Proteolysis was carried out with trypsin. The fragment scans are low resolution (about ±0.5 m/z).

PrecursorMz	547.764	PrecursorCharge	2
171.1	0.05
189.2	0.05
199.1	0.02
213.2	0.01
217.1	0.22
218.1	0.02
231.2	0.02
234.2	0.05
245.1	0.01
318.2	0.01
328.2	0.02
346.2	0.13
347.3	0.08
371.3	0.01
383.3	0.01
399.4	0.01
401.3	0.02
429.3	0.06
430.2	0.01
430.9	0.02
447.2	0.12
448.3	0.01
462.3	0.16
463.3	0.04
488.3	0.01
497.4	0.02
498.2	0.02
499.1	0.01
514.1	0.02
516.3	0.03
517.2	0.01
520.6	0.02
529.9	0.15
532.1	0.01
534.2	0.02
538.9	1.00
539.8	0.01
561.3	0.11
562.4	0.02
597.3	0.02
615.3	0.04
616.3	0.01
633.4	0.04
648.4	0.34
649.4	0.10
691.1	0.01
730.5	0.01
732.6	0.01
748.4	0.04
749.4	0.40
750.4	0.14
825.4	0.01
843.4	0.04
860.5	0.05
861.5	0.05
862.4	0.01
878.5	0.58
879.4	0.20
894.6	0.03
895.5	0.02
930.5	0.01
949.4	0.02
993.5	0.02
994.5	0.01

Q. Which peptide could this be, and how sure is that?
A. TDETSVDLSK (prob. 0.99)

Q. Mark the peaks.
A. {"a2+": 189.2, "b2+": 217.1, "y2+": 234.2, "b3-H2O+": 328.2, "b3+": 346.2, "y3+": 347.3, "b4-H2O+": 429.3, "b4-H2O+ 13C": 430.2, "b4+": 447.2, "b4+ 13C": 448.3, "y4+": 462.3, "y4+ 13C": 463.3, "b5-H2O+": 516.3, "b5-H2O+ 13C": 517.2, "b5+": 534.2, "parent-H2O++": 538.9, "y5+": 561.3, "y5+ 13C": 562.4, "b6-H2O+": 615.3, "b6-H2O+ 13C": 616.3, "b6+": 633.4, "y6+": 648.4, "y6+ 13C": 649.4, "b7+": 748.4, "y7+": 749.4, "y7+ 13C": 750.4, "b8-H2O+": 843.4, "y8-H2O+": 860.5, "y8+": 878.5, "y8+ 13C": 879.4, "y9+": 993.5, "y9+ 13C": 994.5}

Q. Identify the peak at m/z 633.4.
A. For m/z 633.4, the assignment is b6+: the first 6 residues (TDETSV), charge 1+.